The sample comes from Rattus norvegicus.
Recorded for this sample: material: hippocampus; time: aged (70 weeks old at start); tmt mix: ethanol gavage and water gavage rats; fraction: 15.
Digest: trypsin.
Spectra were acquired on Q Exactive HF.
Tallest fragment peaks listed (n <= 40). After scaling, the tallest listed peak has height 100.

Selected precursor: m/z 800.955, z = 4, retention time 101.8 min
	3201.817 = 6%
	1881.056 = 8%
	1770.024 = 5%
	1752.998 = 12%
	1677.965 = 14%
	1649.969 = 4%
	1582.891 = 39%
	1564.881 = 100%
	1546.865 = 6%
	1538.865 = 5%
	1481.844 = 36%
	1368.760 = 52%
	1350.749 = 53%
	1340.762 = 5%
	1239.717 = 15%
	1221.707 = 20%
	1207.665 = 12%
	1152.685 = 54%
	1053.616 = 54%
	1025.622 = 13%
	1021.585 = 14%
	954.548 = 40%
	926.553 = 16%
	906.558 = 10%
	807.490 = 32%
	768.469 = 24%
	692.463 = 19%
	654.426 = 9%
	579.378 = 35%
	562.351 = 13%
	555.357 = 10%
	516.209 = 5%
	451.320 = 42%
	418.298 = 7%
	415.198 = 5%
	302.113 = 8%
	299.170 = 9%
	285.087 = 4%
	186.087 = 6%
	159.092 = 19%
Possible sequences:
- [+304.2071]-LHVNWVVSELTLGQIWDVDLQK[+304.2071] (very high, 99%)
Molecular formula: C136[13C]14H236N32[15N]4O40 | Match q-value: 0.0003 | Order taken from the database: L12-G13
Matched peaks:
	3201.817 = 6% <unassigned>
	1881.056 = 8% <b14>
	1770.024 = 5% <unassigned>
	1752.998 = 12% <b13>
	1677.965 = 14% <b12-H2O>
	1649.969 = 4% <unassigned>
	1582.891 = 39% <b11>
	1564.881 = 100% <b11-H2O>
	1546.865 = 6% <unassigned>
	1538.865 = 5% <unassigned>
	1481.844 = 36% <b10>
	1368.760 = 52% <b9>
	1350.749 = 53% <b9-H2O>
	1340.762 = 5% <a9>
	1239.717 = 15% <b8>
	1221.707 = 20% <b8-H2O>
	1207.665 = 12% <y7>
	1152.685 = 54% <b7>
	1053.616 = 54% <b6>
	1025.622 = 13% <a6>
	1021.585 = 14% <y6>
	954.548 = 40% <b5>
	926.553 = 16% <a5>
	906.558 = 10% <y5>
	807.490 = 32% <y4>
	768.469 = 24% <b4>
	692.463 = 19% <y3>
	654.426 = 9% <b3>
	579.378 = 35% <y2>
	562.351 = 13% <y2-NH3>
	555.357 = 10% <b2>
	516.209 = 5% <internal-WDVD>
	451.320 = 42% <y1>
	418.298 = 7% <b1>
	415.198 = 5% <internal-IWD>
	302.113 = 8% <internal-WD>
	299.170 = 9% <internal-LGQ>
	285.087 = 4% <unassigned>
	186.087 = 6% <internal-GQ>
	159.092 = 19% <imm W>